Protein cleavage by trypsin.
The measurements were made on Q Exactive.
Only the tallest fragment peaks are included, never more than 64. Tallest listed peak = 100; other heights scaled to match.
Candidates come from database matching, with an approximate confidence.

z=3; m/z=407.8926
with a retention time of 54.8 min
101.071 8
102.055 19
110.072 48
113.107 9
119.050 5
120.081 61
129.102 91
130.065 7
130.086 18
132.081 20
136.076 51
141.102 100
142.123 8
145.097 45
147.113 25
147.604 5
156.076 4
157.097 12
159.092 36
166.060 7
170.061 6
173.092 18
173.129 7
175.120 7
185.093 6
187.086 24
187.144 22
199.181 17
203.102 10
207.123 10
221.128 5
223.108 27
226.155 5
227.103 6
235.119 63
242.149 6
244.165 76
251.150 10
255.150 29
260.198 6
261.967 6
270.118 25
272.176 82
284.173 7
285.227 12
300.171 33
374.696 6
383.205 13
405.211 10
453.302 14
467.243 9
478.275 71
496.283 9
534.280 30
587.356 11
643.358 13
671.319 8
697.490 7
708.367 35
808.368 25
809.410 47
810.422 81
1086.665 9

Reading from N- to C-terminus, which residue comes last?
K, that is, lysine.

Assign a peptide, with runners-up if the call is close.
  IWITTEPHPK | very high

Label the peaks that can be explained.
E immonium = 102.055 | H immonium = 110.072 | y1-H2O = 129.102 | y1-NH3 = 130.086 | y1 = 147.113 | W immonium = 159.092 | y2-H2O = 226.155 | y2 = 244.165 | a2 = 272.176 | b2 = 300.171 | y7^2 = 405.211 | y4 = 478.275 | y6 = 708.367 | y7 = 809.410